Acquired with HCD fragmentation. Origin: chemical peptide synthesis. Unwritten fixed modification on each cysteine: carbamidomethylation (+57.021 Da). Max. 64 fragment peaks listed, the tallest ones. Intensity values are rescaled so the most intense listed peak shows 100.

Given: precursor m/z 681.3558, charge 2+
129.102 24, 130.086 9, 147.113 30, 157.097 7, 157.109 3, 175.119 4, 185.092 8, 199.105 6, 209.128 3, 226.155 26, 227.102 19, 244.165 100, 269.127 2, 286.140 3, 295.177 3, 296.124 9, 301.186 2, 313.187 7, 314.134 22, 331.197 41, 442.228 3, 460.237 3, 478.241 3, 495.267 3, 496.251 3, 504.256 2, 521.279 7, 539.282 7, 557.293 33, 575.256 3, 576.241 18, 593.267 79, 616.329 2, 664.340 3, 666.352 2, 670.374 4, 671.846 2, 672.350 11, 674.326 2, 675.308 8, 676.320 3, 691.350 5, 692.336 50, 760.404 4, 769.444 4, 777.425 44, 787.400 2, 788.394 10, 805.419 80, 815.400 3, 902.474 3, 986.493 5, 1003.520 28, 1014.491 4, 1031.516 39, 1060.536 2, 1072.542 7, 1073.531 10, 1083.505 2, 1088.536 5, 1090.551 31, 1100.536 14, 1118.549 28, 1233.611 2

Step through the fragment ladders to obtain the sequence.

A precursor at m/z 681.3558 with charge 2+ means a neutral mass of 1360.697 Da.

The y series goes from the C-terminus, and its starting value is water plus a proton (19.018):
y1 147.113: +128.095 = K
y2 244.165: +97.052 = P
y3 331.197: +87.032 = S
y4 460.237: +129.040 = E
y5 557.293: +97.056 = P
y6 670.374: +113.081 = L/I
y7 769.444: +99.070 = V
MH+ exceeds the last y ion by 592.26, corresponding to an unassigned stretch

Beginning at a proton (1.007), read the b ions from the N-terminus:
b(n) 478.241: +477.234 = an unassigned stretch
b(n) 593.267: +115.026 = D
b(n) 692.336: +99.069 = V
b(n) 805.419: +113.083 = L/I
b(n) 902.474: +97.055 = P
b(n) 1031.516: +129.042 = E
b(n) 1118.549: +87.033 = S
Last b -> MH+ - H2O (whole peptide): 225.14 = a gap, perhaps K + P

Combined: <gap 477.234>DVLPESPK. These steps give only the mass of each gap. Leu and Ile weigh the same, so both are written L.

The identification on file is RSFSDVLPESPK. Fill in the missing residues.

RSFS accounts for the 477.234 gap (calc. 477.234).
Total: 1360.699 Da calculated, 1360.697 Da from the precursor.

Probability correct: 0.99
Peak annotations: y2 (244.165) | b7 (805.419) | b5 (593.267) | b6 (692.336) | a7 (777.425) | y3 (331.197) | b9 (1031.516) | y5 (557.293) | a10 (1090.551) | y1 (147.113) | a9 (1003.520) | b10 (1118.549) | y2-H2O (226.155) | y1-H2O (129.102) | internal-PES (314.134) | internal-PE (227.102) | b5-NH3 (576.241) | b10-H2O (1100.536) | p-H2O^2 (672.350) | b7-NH3 (788.394) | y1-NH3 (130.086) | internal-PES-H2O (296.124) | b6-NH3 (675.308) | internal-SP (185.092) | y5-H2O (539.282) | internal-SP-CO (157.097) | y3-H2O (313.187) | y6 (670.374) | b9-NH3 (1014.491) | y7 (769.444) | b5-H2O (575.256) | y4-H2O (442.228) | b4 (478.241) | a6 (664.340) | y4 (460.237) | b8 (902.474) | b6-H2O (674.326)